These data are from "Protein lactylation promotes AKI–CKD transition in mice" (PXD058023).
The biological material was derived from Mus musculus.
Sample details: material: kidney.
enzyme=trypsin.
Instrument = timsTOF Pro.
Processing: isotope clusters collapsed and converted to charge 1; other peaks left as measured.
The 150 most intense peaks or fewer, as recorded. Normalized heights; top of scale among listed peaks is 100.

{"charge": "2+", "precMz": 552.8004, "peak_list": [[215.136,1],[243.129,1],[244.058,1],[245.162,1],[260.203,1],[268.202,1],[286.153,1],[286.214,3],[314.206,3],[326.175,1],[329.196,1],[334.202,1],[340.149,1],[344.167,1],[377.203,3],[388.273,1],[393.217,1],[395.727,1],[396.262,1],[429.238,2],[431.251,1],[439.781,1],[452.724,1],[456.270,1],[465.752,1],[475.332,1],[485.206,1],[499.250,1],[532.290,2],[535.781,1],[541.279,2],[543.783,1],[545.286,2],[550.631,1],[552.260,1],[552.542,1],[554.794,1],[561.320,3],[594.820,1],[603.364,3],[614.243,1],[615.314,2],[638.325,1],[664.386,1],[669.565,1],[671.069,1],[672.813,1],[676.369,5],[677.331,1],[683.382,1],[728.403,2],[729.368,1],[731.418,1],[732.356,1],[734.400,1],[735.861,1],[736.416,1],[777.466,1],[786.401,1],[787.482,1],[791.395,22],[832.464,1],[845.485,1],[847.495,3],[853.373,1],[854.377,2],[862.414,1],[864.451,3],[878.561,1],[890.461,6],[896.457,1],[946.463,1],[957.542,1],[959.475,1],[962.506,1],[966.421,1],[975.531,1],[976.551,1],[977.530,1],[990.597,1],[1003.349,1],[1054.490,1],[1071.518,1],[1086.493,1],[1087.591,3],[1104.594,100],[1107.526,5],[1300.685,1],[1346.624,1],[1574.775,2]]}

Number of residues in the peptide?
The peptide has 8 residues.

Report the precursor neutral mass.
Take the m/z, subtract 1.00728, multiply what remains by 2, and you get 1103.586 Da.

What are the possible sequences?
K(hib)VDWLTEK
Reliability: 0.90

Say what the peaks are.
* 286.214 = a2
* 314.206 = b2
* 377.203 = y3
* 429.238 = b3
* 615.314 = b4
* 676.369 = y5
* 728.403 = b5
* 791.395 = y6
* 890.461 = y7
* 1104.594 = precursor

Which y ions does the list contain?
y3, y5, y6 and y7.